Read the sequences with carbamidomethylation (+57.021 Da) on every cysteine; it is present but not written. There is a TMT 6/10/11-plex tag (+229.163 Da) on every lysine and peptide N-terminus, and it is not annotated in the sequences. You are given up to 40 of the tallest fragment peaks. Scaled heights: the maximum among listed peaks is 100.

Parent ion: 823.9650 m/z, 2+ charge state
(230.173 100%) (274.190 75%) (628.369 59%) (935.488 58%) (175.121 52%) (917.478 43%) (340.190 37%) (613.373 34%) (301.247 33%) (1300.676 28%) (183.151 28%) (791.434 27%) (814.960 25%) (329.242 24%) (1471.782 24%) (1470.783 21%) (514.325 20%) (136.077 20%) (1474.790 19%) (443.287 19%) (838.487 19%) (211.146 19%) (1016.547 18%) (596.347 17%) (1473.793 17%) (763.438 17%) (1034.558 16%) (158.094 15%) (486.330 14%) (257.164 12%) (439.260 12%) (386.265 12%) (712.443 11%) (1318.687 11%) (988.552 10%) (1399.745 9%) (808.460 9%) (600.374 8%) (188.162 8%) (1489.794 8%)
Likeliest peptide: unidentified

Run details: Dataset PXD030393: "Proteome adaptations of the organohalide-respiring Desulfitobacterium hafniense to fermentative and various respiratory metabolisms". Sampled organism(s): Desulfitobacterium hafniense DCB-2. Sample details: strain: DCB-2; material: cells; extract: OFF-Gel peptide fraction; fraction: 07. Digestion enzyme: trypsin. Setup: Orbitrap Fusion Lumos, HCD.